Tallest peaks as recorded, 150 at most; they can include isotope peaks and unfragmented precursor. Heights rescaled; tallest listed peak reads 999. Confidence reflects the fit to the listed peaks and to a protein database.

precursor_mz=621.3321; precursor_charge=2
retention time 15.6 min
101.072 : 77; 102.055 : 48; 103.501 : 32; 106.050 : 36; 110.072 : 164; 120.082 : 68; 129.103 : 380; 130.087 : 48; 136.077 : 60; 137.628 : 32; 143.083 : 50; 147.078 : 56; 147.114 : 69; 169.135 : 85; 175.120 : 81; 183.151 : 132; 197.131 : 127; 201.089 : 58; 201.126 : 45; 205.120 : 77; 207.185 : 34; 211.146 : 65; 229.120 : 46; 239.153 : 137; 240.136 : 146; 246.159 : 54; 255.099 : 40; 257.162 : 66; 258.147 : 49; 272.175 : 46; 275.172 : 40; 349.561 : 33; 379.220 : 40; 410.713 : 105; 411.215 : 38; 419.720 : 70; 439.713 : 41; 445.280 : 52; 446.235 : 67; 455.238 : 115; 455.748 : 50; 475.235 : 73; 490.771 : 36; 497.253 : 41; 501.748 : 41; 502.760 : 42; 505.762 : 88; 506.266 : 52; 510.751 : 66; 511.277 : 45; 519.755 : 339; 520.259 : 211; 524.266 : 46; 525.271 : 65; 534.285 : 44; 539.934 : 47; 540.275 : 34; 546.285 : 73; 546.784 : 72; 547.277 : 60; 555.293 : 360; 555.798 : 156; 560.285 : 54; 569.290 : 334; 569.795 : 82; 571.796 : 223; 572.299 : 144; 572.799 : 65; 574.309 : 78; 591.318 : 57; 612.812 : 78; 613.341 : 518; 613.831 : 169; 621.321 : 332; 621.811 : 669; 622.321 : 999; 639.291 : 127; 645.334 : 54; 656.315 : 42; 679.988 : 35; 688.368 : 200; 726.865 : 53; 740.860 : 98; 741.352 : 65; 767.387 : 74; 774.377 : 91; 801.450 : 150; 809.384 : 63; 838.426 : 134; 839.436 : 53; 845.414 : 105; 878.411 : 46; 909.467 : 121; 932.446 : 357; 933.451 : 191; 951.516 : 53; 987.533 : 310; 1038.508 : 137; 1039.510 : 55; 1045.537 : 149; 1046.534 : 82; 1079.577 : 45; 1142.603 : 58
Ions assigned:
y1	175.120
y2	246.159
y4	446.235
y6	645.334
y7	774.377
y8	845.414
y9	932.446
y10	1045.537
y11	1142.603
y11²⁺	571.796
b2	197.131
a2	169.135
parent-NH3²⁺	612.812
immonium Q	101.072
immonium E	102.055
y11²⁺ isotope	572.299
y11²⁺ 2nd isotope	572.799
y9 isotope	933.451
y10 isotope	1046.534
Best match: VPLSAEAQAEAR (firm, 99%)
Elemental formula: C52H88N16O19 | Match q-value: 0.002 | Protein match: DNA-directed RNA polymerase subunit beta' (rpoC, A0A1M6LZ86) | Observed mass: 1240.650 Da | Termini: one end was not made by the enzyme | Stretches of unproven order: A7-Q8, A9-E10

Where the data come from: Organism: Desulfofundulus sp. TPOSR. Conditions of this sample: strain: TPOSR (DSM 110707); genome: GCF_011393055.1; material: cells; treatment: methanol (20 mM) as electron donor; time: mid-exponential phase. Protease for the digest: trypsin. The fragmentation method was HCD, and the measurements were made on Orbitrap Exploris 480.